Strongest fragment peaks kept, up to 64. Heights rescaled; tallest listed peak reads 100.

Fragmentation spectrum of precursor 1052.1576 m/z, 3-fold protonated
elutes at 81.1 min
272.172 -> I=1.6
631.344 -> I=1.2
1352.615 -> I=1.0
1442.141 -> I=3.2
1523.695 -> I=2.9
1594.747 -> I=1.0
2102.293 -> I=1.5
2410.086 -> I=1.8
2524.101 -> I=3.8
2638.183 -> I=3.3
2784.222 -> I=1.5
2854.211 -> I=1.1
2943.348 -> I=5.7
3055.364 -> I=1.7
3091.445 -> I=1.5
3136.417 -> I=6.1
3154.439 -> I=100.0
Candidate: VLSAM[Oxidation]INSNDDN[Deamidated]GVLAGNWSGTYTGGRDPR (tentative); VLSAM[Oxidation]INSN[Deamidated]DDNGVLAGNWSGTYTGGRDPR (speculative); VLSAM[Oxidation]IN[Deamidated]SNDDNGVLAGNWSGTYTGGRDPR (speculative); VLSAM[Oxidation]INSNDDNGVLAGNWSGTYTGGRDPR via the M+1 peak (speculative)
Assignments under the best match:
272.172 → y2+
631.344 → b6+
1352.615 → y12+
1442.141 → b28++
1523.695 → y14+
1594.747 → y15+
2410.086 → y23+
2524.101 → y24+
2784.222 → y26+
3055.364 → y29+
3154.439 → prec+

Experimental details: The biological material was derived from Homo sapiens. The sample: material: esophageal biopsy. Digestion enzyme: trypsin. MS instrument: timsTOF Pro 2.